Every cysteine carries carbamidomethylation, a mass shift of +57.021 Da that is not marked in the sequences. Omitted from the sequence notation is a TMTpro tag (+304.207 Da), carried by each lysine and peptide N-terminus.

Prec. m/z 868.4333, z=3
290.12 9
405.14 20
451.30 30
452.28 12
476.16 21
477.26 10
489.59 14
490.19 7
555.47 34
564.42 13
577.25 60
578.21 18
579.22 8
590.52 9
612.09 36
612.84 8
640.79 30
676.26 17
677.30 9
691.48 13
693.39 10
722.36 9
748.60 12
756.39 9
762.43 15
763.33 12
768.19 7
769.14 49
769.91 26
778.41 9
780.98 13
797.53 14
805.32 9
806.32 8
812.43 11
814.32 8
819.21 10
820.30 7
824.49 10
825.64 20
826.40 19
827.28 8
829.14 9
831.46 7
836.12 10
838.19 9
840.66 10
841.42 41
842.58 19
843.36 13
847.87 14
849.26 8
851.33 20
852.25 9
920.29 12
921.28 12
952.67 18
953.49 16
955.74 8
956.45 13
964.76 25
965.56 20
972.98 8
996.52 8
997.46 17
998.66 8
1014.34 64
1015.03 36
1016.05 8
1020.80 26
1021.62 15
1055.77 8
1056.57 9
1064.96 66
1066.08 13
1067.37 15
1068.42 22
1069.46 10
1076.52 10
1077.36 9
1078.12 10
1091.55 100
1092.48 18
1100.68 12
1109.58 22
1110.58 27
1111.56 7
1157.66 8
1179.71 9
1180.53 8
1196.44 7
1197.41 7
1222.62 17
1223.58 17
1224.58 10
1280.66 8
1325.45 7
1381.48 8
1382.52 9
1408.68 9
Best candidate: NTEISFILGQEFDEVTADDR
Match confidence: 0.99
Next best: -
Elemental formula: C107[13C]7H176N26[15N]2O41
Precursor error: +2.2 ppm
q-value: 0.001
Source protein: Fatty acid-binding protein, adipocyte (FABP4, P15090)
Location: 60-79
Protein's organism: Homo sapiens
Order taken from the database: N1-I4, G9-Q10, D19-R20
Assignments: 290.12 (y2), 405.14 (y3), 476.16 (y4), 555.47 (b7^2), 577.25 (y5), 578.21 (y5+i), 612.09 (b8^2), 676.26 (y6), 677.30 (y6+i), 691.48 (y12^2), 762.43 (b4), 769.14 (b11^2), 805.32 (y7), 831.46 (b5-18), 849.26 (b5), 920.29 (y8), 964.76 (b14^2), 996.52 (b6), 1014.34 (b15^2), 1055.77 (b16-18^2), 1064.96 (b16^2), 1067.37 (y9), 1091.55 (b7-18 or b17-18^2), 1109.58 (b7), 1157.66 (b18^2), 1196.44 (y10), 1222.62 (b8), 1381.48 (y12)

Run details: Material from Homo sapiens was analysed. The sample: material: retina (macular punch inferior to fovea); mixed in multiplex: post-mortem interval 12 h and 18 h, 7 donors; fraction: high pH fraction 21% acetonitrile. Protein digestion was performed with trypsin. Data were collected with CID fragmentation on Orbitrap Eclipse. Low-resolution MS/MS; allow 0.5 m/z on fragment masses.